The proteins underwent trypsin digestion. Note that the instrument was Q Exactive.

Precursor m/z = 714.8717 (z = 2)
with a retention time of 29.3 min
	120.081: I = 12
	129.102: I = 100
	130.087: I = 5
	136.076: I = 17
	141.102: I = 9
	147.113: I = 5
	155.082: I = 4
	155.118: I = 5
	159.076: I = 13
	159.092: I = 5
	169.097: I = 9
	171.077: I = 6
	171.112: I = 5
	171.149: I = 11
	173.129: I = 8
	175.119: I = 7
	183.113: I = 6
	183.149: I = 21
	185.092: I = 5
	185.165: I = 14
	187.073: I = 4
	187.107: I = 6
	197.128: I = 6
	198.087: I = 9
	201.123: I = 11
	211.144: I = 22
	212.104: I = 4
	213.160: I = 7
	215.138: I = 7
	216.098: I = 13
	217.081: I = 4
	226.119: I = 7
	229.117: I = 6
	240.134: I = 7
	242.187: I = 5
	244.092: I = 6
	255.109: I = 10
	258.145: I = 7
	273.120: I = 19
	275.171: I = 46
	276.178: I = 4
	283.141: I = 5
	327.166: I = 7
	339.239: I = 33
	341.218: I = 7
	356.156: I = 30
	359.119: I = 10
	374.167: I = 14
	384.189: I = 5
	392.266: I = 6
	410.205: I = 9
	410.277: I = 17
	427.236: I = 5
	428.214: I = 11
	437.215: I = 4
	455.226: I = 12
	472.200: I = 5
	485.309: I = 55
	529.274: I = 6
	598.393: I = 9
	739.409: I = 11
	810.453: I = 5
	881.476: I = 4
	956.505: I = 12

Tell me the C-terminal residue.
G (glycine).

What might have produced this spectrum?
TGNTVGDADIPIKAG (very high, 99%)

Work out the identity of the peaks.
b2 = 159.076, int GDA = 244.092, b3-H2O = 255.109, y3-NH3 = 258.145, b3 = 273.120, y3 = 275.171, int PIK = 339.239, b4-H2O = 356.156, int GDAD = 359.119, b4 = 374.167, int PIKA = 410.277, b5-H2O = 455.226, y5 = 485.309, y6 = 598.393, y9-H2O = 881.476, y10 = 956.505

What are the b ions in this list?
b2, b3 and b4.

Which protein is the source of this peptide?
Pyruvate kinase (CC77DRAFT_60210, A0A177E495, Alternaria alternata), residues 113 to 127; number of other genes with the same peptide: 1.

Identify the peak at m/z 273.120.
The ion b3 gives the peak at m/z 273.120; it corresponds to the first 3 residues (TGN), charge 1+.

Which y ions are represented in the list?
y3, y5, y6 and y10.